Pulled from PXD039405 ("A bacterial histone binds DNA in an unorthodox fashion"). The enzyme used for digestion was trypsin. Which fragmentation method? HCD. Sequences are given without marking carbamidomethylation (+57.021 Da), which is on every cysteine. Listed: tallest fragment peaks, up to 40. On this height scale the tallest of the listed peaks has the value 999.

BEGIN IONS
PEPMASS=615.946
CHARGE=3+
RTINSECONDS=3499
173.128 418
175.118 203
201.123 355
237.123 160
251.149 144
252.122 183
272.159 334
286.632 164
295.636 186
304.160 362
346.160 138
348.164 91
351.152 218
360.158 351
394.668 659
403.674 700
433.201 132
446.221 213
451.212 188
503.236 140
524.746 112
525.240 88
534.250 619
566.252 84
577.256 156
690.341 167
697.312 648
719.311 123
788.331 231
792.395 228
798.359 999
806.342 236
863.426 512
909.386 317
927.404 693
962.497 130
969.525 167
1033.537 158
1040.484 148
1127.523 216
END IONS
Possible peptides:
- HLDHSESLETYTEER	very high
Mods: none
Theoretical neutral mass: 1844.8177 Da
Backbone bonds with an ion: 12 of 14
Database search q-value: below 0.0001
Protein match: Ribosome-associated protein Y (PSrp-1, Q6MPK4)
Neutral mass: 1844.816 Da
Order not fixed by the main ion series: H1-L2, D3-H4
Matched peaks: y6 798.359, b7^2+ 403.674, y7 927.404, b7-H2O^2+ 394.668, y5 697.312, y4 534.250, internal SL-CO 173.128, y2 304.160, internal SL 201.123, b6^2+ 360.158, y7-H2O 909.386, b7 806.342, b7-H2O 788.331, b6-H2O^2+ 351.152, y9 1127.523, y1 175.118, b8-H2O^2+ 451.212, b5^2+ 295.636, b4^2+ 252.122, b5-H2O^2+ 286.632, y8 1040.484, b2 251.149, b4 503.236, y3 433.201, b6 719.311, b3-H2O 348.164, b10-H2O^2+ 566.252